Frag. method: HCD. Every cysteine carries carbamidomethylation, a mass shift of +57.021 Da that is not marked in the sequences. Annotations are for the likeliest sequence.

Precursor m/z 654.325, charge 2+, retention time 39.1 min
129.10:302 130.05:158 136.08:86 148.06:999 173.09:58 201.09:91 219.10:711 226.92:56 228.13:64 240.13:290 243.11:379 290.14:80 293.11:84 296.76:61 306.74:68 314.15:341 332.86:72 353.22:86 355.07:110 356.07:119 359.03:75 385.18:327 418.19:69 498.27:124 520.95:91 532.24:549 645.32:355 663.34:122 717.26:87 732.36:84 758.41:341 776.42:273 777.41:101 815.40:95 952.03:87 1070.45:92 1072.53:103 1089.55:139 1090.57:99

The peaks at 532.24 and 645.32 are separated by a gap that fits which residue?
The observed gap, 113.08, agrees with the residue mass of leucine or isoleucine (L/I), 113.08.

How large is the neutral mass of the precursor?
The expression (m/z − 1.00728) × 2 evaluates to 1306.635 Da.

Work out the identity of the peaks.
148.06 [y1] | 219.10 [y2] | 290.14 [y3] | 418.19 [y4] | 532.24 [y5] | 645.32 [y6] | 758.41 [y7] | 663.34 [b5] | 776.42 [b6] | 1089.55 [b9] | 130.05 [y1-18] | 201.09 [y2-18] | 240.13 [b2-18] | 1072.53 [b9-17] | 243.11 [internal-NQ] | 293.11 [internal-EY] | 314.15 [internal-NQA] | 385.18 [internal-NQAA] | 136.08 [imm Y]

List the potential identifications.
  EKEYLLNQAAE (probable)

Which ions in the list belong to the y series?
y1, y2, y3, y4, y5, y6 and y7.

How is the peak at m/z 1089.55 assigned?
m/z 1089.55 corresponds to b9, i.e. the first 9 residues (EKEYLLNQA), charge 1+.

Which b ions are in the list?
b5, b6 and b9.